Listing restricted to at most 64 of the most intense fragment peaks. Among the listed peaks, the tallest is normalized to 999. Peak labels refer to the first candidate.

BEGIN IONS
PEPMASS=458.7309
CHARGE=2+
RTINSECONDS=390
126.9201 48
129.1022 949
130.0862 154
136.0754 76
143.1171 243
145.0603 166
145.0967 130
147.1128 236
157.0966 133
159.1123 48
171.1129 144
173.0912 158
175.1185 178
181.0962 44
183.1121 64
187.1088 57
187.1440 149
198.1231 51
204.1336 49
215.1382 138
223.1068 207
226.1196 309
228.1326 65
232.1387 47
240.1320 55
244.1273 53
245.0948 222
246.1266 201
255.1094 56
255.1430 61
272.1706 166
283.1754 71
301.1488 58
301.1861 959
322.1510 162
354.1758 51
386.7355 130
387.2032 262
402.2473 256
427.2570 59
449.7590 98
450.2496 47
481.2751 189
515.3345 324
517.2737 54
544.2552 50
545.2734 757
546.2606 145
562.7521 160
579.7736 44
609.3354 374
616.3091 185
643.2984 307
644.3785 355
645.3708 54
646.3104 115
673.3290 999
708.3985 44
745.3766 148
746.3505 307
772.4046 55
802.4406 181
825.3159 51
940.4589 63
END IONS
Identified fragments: [(147.1128, "y1+"), (204.1336, "y2+"), (301.1861, "y3+"), (545.2734, "y5+"), (616.3091, "y6+"), (673.3290, "y7+"), (772.4046, "y8+"), (145.0603, "b2+"), (244.1273, "b3+"), (301.1488, "b4+"), (129.1022, "y1-H2O+"), (130.0862, "y1-NH3+"), (187.1088, "y2-NH3+"), (283.1754, "y3-H2O+"), (481.2751, "y5-CH4SO+"), (609.3354, "y7-CH4SO+"), (708.3985, "y8-CH4SO+"), (226.1196, "b3-H2O+"), (354.1758, "b5-H2O+"), (228.1326, "internal VGA")]
Peptide call: GSVGAPM(ox)PGK
Reliability: 0.99
Other contenders: -
Precursor error: -1.3 ppm
Backbone bonds with an ion: 7 of 9
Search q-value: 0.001
From protein: Pyruvate carboxylase (PC, A0A2B4T180)
Position in protein: 1131-1140
Species: Stylophora pistillata
Observed mass: 915.447 Da
Residues the ladder does not order: G1-S2, P6-M7

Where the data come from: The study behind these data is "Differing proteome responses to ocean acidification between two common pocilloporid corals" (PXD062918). This sample is of Stylophora pistillata origin. Tissue lysed in 5% SDS buffer with grinding and sonication, reduced (DTT), alkylated (IAA), ethanol-precipitated, digested with trypsin, C18 SPE desalted; label-free LC-MS/MS on Q Exactive HF (P. damicornis) and Orbitrap Fusion Lumos. The sample: material: whole body tissue; treatment: seawater pCO2 ~940 ppm; time: 62 days; medium: seawater at 28 C; method: Q Exactive HF, label-free. Protease for the digest: trypsin. Note that fragmentation was by HCD.